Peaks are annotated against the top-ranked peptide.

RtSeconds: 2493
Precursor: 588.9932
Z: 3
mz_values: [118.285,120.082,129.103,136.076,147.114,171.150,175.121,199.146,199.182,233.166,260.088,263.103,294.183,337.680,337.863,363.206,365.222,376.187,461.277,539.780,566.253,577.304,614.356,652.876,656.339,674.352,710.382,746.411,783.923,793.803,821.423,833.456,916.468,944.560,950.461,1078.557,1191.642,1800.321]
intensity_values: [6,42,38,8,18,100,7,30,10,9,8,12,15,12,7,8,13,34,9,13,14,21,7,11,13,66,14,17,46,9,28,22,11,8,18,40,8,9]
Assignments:
- 147.114: y1
- 294.183: y2
- 365.222: y3
- 577.304: y5
- 674.352: y6
- 337.680: y6²⁺
- 821.423: y7
- 950.461: y8
- 1078.557: y9
- 539.780: y9²⁺
- 1191.642: y10
- 652.876: y11²⁺
- 710.382: y12²⁺
- 783.923: y13²⁺
- 833.456: y14²⁺
- 199.146: b2
- 944.560: b8
- 129.103: y1-H2O
- 656.339: y6-H2O
- 171.150: a2
- 263.103: internal FD
- 376.187: internal FDL
- 120.082: Imm-F
Peptide: VVFDLIKEFPPDAFK
Confidence in the match: confident
PTMs: none
Mass error: +4.5 ppm
Matched intensity: 82%
Bond coverage: 13 of 14
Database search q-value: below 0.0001
Measured neutral mass: 1763.958 Da
Residues the ladder does not order: P11-D12

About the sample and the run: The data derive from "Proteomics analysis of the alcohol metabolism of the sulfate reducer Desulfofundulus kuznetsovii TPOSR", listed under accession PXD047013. Organism: Desulfofundulus sp. TPOSR. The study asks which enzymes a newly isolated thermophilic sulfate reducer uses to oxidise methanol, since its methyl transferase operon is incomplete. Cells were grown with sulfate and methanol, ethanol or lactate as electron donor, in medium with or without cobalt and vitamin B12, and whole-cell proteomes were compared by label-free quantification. Recorded for this sample: strain: TPOSR (DSM 110707); genome: GCF_011393055.1; material: cells; treatment: lactate (20 mM) as electron donor; time: mid-exponential phase. The protease used was trypsin. For these measurements the instrument was Orbitrap Exploris 480 and fragmentation was done by HCD.